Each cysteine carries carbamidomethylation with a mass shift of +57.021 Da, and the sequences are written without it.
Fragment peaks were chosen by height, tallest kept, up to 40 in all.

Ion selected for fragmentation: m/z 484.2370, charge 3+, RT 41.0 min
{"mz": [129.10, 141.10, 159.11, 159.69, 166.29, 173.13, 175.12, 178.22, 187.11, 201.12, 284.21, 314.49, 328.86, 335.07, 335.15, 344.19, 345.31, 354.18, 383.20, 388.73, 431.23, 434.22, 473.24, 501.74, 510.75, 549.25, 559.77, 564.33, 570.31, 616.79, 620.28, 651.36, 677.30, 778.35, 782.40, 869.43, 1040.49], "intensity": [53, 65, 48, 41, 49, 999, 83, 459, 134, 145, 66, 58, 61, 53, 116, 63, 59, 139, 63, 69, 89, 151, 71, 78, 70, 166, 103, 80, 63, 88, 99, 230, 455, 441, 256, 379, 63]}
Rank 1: SLETK(+114.04)TGADVCR - 99%
Formula: C57H99N19O23S
Mass error: +0.7 ppm
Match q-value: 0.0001
Observed mass: 1449.689 Da
Explained peaks:
a2+ 173.13
y6+ 677.30
y7+ 778.35
y4+ 549.25
y3+ 434.22
b2+ 201.12
y2+ 335.15
y5+ 620.28
y10-H2O++ 616.79
y1+ 175.12
y8-H2O++ 501.74
y8++ 510.75
int. TK(+114.04) 344.19

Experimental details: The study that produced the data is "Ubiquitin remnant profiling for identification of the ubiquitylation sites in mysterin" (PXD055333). Species sampled: Homo sapiens. Conditions of this sample: strain: HEK293T; material: cells; genotype: mysterin RZ finger mutant (H4509A) overexpression; extract: K-ε-GG ubiquitin remnant peptide enrichment. Digestion protease: trypsin. MS instrument: Orbitrap Fusion Lumos | fragmentation: HCD.